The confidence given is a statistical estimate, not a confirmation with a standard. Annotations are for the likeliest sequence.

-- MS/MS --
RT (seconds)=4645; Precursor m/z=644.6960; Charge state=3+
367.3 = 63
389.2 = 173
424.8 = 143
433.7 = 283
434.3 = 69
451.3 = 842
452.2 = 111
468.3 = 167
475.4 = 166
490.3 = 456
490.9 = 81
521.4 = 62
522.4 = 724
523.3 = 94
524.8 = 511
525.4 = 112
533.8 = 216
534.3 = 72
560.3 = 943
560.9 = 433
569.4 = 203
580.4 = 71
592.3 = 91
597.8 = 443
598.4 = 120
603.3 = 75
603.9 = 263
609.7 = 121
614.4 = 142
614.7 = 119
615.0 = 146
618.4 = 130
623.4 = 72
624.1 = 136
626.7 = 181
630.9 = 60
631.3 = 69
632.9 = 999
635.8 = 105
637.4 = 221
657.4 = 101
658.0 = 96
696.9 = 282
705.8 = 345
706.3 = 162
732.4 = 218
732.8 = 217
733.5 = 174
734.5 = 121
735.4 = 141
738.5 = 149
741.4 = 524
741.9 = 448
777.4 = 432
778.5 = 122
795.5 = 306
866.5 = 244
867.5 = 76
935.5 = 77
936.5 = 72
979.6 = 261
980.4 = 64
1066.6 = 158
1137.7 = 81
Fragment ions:
y1	451.3
y2	522.4
y3	637.4
y4	738.5
y5	795.5
b2	475.4
b4	735.4
b6	979.6
b6 2+	490.3
b8	1137.7
b8 2+	569.4
b9 2+	597.8
b11 2+	705.8
b12 2+	741.4
y5-H2O	777.4
y7-H2O	935.5
b8-H2O 2+	560.3
b11-H2O 2+	696.9
b12-H2O 2+	732.4
b7-H2O 2+ or y8-H2O 2+	524.8
b7 2+ or y8 2+	533.8
b5 or y6	866.5
y8 or b7	1066.6
y1 iso1	452.2
y2 iso1	523.3
b6 iso1	980.4
Peptide candidates:
#1 (tmtpro)-AVPYMLSAGTDAK(tmtpro) [0.99]
Chemical formula: C74[13C]14H144N16[15N]4O25S
Calculated monoisotopic mass: 1931.0683 Da
Error: -1.1 ppm
Bonds covered: 8 of 12
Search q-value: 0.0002
Source protein: Acetylornithine deacetylase/Succinyl-diaminopimelate desuccinylase-related deacylase (KY5_1509c, A0A291Q4V6)
Position in protein: 376-388
Protein's organism: Streptomyces formicae
Observed mass: 1931.066 Da

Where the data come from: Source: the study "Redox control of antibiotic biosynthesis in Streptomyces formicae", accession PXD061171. Sample species: Streptomyces formicae. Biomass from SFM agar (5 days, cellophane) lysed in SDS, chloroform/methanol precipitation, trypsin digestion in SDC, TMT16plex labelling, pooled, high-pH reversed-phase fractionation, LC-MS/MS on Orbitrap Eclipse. Recorded for this sample: material: whole-cell biomass; medium: SFM agar; time: 5 days growth. Proteolysis: trypsin. Data were collected with CID fragmentation on Orbitrap Eclipse. MS2 resolution: low (0.5 m/z tolerance).